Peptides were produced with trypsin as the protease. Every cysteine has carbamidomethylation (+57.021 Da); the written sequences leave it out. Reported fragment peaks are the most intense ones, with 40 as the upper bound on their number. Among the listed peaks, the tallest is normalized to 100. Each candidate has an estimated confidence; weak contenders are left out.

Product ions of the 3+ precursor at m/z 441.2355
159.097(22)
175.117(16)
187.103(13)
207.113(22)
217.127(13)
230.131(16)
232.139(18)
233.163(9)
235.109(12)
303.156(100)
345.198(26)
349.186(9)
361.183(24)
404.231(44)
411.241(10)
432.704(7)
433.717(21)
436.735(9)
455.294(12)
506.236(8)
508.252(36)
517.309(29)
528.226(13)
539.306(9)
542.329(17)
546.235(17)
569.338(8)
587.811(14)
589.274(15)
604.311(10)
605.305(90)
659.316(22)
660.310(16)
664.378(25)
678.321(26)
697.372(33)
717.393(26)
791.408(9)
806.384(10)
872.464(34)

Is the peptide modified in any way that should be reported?
No, none to report.

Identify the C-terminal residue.
The residue is arginine (R).

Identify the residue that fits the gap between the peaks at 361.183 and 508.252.
The peaks are 147.069 apart, matching phenylalanine (F) with residue mass 147.068.

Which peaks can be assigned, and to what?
{"y1+": 175.117, "y2+": 232.139, "y3+": 361.183, "y4+": 508.252, "y5+": 605.305, "y5++": 303.156, "y8+": 872.464, "y8++": 436.735, "y11++": 587.811, "b2+": 235.109, "b6+": 604.311, "b7+": 717.393, "a2+": 207.113}

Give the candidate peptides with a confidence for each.
FSSKPGIPFEGR, probability 99%

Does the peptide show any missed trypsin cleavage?
Missed sites: 0.